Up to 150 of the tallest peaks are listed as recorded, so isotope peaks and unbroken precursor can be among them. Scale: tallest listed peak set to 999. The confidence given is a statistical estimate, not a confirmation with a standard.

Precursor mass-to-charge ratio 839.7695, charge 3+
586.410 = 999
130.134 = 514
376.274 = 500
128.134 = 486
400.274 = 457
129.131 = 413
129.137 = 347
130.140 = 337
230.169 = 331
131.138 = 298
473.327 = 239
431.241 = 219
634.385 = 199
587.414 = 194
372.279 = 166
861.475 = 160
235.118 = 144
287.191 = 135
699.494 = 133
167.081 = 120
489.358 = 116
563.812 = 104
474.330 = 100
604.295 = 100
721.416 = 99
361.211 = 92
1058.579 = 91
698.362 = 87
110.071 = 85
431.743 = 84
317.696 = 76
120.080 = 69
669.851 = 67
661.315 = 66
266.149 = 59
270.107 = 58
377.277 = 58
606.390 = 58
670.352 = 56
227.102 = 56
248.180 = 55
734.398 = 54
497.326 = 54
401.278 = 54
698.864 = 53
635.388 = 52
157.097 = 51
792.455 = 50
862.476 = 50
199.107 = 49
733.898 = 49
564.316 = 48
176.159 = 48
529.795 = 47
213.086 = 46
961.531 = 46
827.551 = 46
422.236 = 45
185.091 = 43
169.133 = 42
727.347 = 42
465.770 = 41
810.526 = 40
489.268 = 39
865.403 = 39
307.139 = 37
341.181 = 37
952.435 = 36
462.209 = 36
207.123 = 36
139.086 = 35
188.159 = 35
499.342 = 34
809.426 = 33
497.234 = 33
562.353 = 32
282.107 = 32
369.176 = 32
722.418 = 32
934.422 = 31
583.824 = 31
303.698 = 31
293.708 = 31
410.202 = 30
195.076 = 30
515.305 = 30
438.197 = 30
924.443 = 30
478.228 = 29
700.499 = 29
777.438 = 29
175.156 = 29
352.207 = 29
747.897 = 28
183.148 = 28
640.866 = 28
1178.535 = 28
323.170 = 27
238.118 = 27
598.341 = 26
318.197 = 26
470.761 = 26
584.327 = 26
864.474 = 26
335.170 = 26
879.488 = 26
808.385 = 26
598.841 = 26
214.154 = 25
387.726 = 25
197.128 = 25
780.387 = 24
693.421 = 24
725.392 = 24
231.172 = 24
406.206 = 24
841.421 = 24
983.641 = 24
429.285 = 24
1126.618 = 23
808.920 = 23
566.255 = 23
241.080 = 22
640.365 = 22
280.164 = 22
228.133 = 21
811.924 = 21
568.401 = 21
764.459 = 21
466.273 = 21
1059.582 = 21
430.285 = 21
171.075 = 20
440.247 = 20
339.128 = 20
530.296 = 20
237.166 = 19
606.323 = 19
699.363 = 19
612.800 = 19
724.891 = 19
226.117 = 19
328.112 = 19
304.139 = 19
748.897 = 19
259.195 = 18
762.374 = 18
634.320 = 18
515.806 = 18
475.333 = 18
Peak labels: y1 at 376.274, y2 at 489.358, y3 at 586.410, y3++ at 293.708, y4 at 699.494, y5 at 827.551, y7 at 983.641, b1 at 287.191, b2 at 400.274, b3 at 497.326, b4 at 634.385, b4++ at 317.696, b5 at 721.416, b5++ at 361.211, b6 at 792.455, y3-H2O at 568.401, y5-NH3 at 810.526, b5-H2O++ at 352.207, b6-H2O++ at 387.726, b7-H3PO4 at 861.475, b7-H3PO4++ at 431.241, b10-H3PO4++ at 612.800, a1 at 259.195, a2 at 372.279, a4 at 606.390, a5 at 693.421, a6 at 764.459, int. GV at 157.097, int. PV-CO at 169.133, int. PD-CO at 185.091, int. PV at 197.128, int. PH-CO at 207.123, int. PD at 213.086, int. VQ at 228.133, int. PH at 235.118, int. PDG at 270.107, int. PDGV at 369.176, int. PDGVQ at 497.234, imm H at 110.071, intact tag at 230.169, reporter ion at 128.134, reporter ion at 129.131, reporter ion at 129.137, reporter ion at 130.134, reporter ion at 130.140, reporter ion at 131.138, intact tag isotope at 231.172, b4++ isotope at 318.197, y1 isotope at 377.277, b2 isotope at 401.278, b7-H3PO4++ isotope at 431.743, y3 isotope at 587.414, b4 isotope at 635.388, y4 isotope at 700.499, b5 isotope at 722.418, b7-H3PO4 isotope at 862.476
Suggested sequence: [TMT6plex]-GIPHSAS[Phospho]PVS[Phospho]PDGVQIPLK[TMT6plex] - 99%
Formula: C101[13C]8H181N25[15N]2O36P2
Calculated mass: 2516.2847 Da
Intensity explained: 68%
Cleavages seen: 12 of 18
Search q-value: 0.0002
Protein match: Inactive rhomboid protein 2 (RHBDF2, Q6PJF5)
Order not fixed by the main ion series: S7-D12, G13-V14

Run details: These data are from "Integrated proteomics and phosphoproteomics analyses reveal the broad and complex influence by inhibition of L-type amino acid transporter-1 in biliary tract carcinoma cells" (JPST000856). The sample originates from Homo sapiens. Experimental condition: strain: KKU-213; material: biliary tract cancer cells; extract: IMAC phosphopeptide enrichment. Protein cleavage by trypsin. Mass spectrometer: Q Exactive.